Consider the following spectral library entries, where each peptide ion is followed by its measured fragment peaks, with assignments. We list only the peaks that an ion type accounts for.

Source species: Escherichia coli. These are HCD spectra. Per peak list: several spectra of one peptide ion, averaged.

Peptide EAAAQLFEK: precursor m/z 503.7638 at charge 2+
101.071/0.421 <imm Q>
102.055/0.425 <a1>
115.087/0.386 <AA-CO internal>
120.081/0.958 <imm F>
129.102/0.759 <y1-H2O>
130.086/0.520 <y1-NH3>
143.082/0.369 <AA internal>
147.113/1.000 <y1>
173.092/0.967 <a2>
183.077/0.528 <b2-H2O>
200.103/0.502 <AQ internal>
201.087/0.421 <b2>
214.155/0.117 <QL-CO internal>
233.165/0.213 <LF-CO internal>
242.150/0.151 <QL internal>
249.124/0.243 <FE-CO internal>
254.114/0.475 <b3-H2O>
258.145/0.591 <y2-H2O>
261.160/0.191 <LF internal>
271.140/0.399 <AAQ internal>
272.124/0.112 <b3>
276.155/0.561 <y2>
277.118/0.255 <FE internal>
313.187/0.215 <AQL internal>
323.682/0.090 <y5-H2O^2>
325.151/0.325 <b4-H2O>
342.177/0.121 <AAAQ internal>
384.225/0.132 <AAQL internal>
389.218/0.087 <QLF internal>
423.224/0.817 <y3>
453.209/0.138 <b5-H2O>
536.308/0.684 <y4>
646.356/0.170 <y5-H2O>
647.340/0.520 <y5-NH3>
664.367/0.367 <y5>
735.404/0.505 <y6>
806.441/0.399 <y7>
Certainty: 99%

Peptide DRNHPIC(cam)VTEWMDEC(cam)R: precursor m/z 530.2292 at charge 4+
102.056/0.138 <imm E>
104.053/0.338 <imm M>
110.072/0.094 <imm H>
159.092/1.000 <imm W>
175.120/0.194 <y1>
318.124/0.063 <y2-NH3>
335.150/0.235 <y2>
367.191/0.088 <b6^2>
447.205/0.359 <b7^2>
464.192/0.304 <y3>
496.742/0.208 <b8^2>
523.236/0.306 <b4>
538.259/0.443 <b9-H2O^2>
547.266/0.139 <b9^2>
579.218/0.938 <y4>
602.780/0.223 <b10-H2O^2>
611.785/0.398 <b10^2>
704.825/0.070 <b11^2>
710.259/0.418 <y5>
733.371/0.137 <b6>
896.337/0.077 <y6>
1222.569/0.091 <b10>
Certainty: 99%

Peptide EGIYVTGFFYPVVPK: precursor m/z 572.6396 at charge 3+
120.081/1.000 <imm F>
129.103/0.118 <y1-H2O>
130.087/0.054 <y1-NH3>
136.076/0.838 <imm Y>
147.113/0.119 <y1>
159.077/0.025 <a2>
169.061/0.024 <b2-H2O>
173.129/0.027 <VT-CO internal>
177.103/0.044 <GF-CO internal>
187.072/0.052 <b2>
201.124/0.056 <VT internal>
205.099/0.031 <GF internal>
226.155/0.083 <y2-H2O>
235.145/0.065 <YV-CO internal>
244.166/0.566 <y2>
261.124/0.038 <YP internal>
263.139/0.037 <YV internal>
270.182/0.130 <y5^2>
283.145/0.093 <FY-CO internal>
300.158/0.061 <b3>
306.146/0.041 <TGF internal>
311.140/0.030 <FY internal>
334.178/0.024 <GIY internal>
343.235/0.107 <y3>
360.193/0.069 <YPV internal>
442.303/0.025 <y4>
445.209/0.078 <b4-H2O>
459.262/0.078 <YPVV internal>
463.223/0.040 <b4>
507.262/0.029 <FYPV internal>
539.356/0.351 <y5>
544.278/0.042 <b5-H2O>
645.325/0.027 <b6-H2O>
720.359/0.030 <b7>
849.490/0.074 <y7>
867.430/0.026 <b8>
Certainty: 99%

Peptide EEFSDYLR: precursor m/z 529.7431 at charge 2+
84.045/0.178 <imm E-H2O>
86.097/0.123 <imm L/I>
102.055/0.118 <a1>
120.081/1.000 <imm F>
136.076/0.064 <imm Y>
158.092/0.021 <y1-NH3>
175.119/0.219 <y1>
207.113/0.089 <FS-CO internal>
217.097/0.017 <FS-H2O internal>
231.098/0.213 <a2>
235.107/0.040 <FS internal>
241.082/0.130 <b2-H2O>
249.160/0.020 <YL-CO internal>
259.092/0.102 <b2>
271.176/0.040 <y2-NH3>
277.155/0.011 <YL internal>
279.097/0.012 <DY internal>
288.203/0.086 <y2>
332.124/0.020 <FSD-H2O internal>
350.134/0.025 <FSD internal>
366.129/0.029 <SDY internal>
388.150/0.029 <b3-H2O>
434.240/0.017 <y3-NH3>
451.266/0.290 <y3>
566.293/0.215 <y4>
635.314/0.031 <y5-H2O>
636.306/0.011 <y5-H2O+i>
653.325/0.454 <y5>
782.382/0.019 <y6-H2O>
783.375/0.011 <y6-H2O+i>
800.393/0.261 <y6>
929.436/0.015 <y7>
Certainty: 99%